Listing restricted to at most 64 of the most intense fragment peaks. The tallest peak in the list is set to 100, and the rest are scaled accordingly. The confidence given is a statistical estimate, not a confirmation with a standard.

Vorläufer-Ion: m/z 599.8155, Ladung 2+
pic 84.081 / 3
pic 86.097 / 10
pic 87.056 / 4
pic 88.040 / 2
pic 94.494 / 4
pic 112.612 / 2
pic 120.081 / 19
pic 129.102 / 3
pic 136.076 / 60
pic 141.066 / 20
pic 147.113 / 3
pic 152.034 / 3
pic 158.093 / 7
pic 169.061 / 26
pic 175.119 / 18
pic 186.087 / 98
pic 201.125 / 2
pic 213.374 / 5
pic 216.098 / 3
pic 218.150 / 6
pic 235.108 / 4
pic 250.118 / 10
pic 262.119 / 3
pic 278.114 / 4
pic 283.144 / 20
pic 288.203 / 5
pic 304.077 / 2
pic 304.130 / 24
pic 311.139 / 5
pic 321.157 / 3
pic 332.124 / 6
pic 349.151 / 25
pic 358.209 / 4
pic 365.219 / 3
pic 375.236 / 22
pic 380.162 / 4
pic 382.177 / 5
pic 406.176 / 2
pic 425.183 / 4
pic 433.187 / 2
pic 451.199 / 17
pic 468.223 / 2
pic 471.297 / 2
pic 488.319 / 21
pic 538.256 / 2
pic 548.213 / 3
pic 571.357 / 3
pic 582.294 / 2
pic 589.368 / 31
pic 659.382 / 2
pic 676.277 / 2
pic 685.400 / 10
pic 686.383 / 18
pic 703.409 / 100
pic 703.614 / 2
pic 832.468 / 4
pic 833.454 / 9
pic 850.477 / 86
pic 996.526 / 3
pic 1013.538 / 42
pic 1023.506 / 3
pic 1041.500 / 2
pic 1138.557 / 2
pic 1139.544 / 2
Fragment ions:
  175.119 y1
  288.203 y2
  375.236 y3
  488.319 y4
  589.368 y5
  703.409 y6
  850.477 y7
  1013.538 y8
  186.087 b2
  349.151 b3
  358.209 y3-NH3
  471.297 y4-NH3
  571.357 y5-H2O
  685.400 y6-H2O
  686.383 y6-NH3
  832.468 y7-H2O
  833.454 y7-NH3
  169.061 b2-NH3
  332.124 b3-NH3
  158.093 a2
  321.157 a3
  201.125 internal-LS
  216.098 internal-NT
  250.118 internal-NY-CO
  262.119 internal-FN
  278.114 internal-NY
  283.144 internal-YF-CO
  311.139 internal-YF
  425.183 internal-NYF
  86.097 immonium L/I
  87.056 immonium N
  120.081 immonium F
  136.076 immonium Y
Proposed peptides:
1. ANYFNTLSLR, confident
Modifications: none | Calculated mass: 1197.6142 Da | Explained intensity: 83% | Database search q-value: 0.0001

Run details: Organism of origin: Maribacter sp. MAR_2009_72. The sample: strain: MAR_2009_72 (DSM 29384); material: cells; medium: HaHa_100V with 0.3 g/L casamino acids; treatment: galactose; dose: 2 g/L; time: harvest at OD600 0.25. The peptides come from proteins digested with trypsin. Data were collected with HCD fragmentation on Q Exactive HF.